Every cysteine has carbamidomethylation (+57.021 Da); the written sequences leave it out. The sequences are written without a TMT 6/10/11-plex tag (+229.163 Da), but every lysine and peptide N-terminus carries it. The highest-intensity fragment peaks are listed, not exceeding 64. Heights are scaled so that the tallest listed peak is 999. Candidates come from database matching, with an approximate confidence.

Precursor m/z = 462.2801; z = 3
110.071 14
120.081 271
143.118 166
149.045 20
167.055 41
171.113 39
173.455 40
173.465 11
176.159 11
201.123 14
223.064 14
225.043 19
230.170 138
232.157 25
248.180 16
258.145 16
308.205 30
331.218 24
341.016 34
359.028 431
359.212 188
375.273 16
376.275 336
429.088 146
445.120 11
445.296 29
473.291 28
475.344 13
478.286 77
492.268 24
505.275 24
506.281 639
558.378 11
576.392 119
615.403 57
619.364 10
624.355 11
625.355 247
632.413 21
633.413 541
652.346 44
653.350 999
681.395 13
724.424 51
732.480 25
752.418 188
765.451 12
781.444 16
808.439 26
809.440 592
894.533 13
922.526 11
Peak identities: 376.275 = y1 +K, 232.157 = y2++ +S, 576.392 = y3 +L, 633.413 = y4 +G, 732.480 = y5 +V, 359.212 = b1 +E, 506.281 = b2 +F, 653.350 = b3 +F, 752.418 = b4 +V, 809.440 = b5 +G, 922.526 = b6 +L, 445.296 = y2-H2O, 558.378 = y3-H2O, 615.403 = y4-H2O, 308.205 = y4-H2O++, 331.218 = a1, 478.286 = a2, 625.355 = a3, 724.424 = a4, 781.444 = a5, 894.533 = a6, 143.118 = internal GL-CO, 171.113 = internal GL, 201.123 = internal LS, 258.145 = internal GLS, 120.081 = imm(F), 230.170 = cleaved tag
Plausible peptides:
#1 EFFVGLSK (99%)
Modified residues: only the fixed ones
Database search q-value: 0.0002
Measured neutral mass: 1383.818 Da
Residues whose order the peaks leave open: none

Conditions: Source organism: Homo sapiens. The sample: material: sperm from semen; clinical group: normal. Proteolytic enzyme: trypsin. The instrument was Orbitrap Fusion, and the fragmentation method was HCD.